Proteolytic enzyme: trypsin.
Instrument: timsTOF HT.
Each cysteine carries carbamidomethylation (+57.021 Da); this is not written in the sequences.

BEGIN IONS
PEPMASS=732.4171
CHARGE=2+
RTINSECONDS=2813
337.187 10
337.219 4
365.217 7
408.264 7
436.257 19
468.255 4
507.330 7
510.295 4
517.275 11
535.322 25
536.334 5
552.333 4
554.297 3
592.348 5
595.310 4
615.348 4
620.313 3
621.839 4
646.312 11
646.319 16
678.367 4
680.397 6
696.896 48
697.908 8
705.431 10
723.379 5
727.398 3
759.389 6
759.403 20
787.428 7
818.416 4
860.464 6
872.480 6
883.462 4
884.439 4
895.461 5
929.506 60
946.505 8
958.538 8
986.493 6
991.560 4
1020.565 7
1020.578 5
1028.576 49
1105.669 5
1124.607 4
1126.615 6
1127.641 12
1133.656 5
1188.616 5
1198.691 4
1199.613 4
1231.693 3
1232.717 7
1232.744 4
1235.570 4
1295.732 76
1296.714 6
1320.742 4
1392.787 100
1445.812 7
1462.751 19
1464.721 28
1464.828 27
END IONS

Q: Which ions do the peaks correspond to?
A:
y13 1392.787
y12 1295.732
y8 929.506
y9 1028.576
y13++ 696.896
b6 535.322
y6 759.403
b5 436.257
y5 646.319
y10 1127.641
y4 517.275
b8 705.431
b4 337.187
a6 507.330
internal-PPAV 365.217
a5 408.264
y7 872.480
b7 592.348
y11 1198.691

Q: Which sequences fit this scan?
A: APPAVVGLIEVENR (99%)

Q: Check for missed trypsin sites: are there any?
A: None were missed.

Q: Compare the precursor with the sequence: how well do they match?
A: Error +3.6 ppm vs. calculated m/z 732.4145.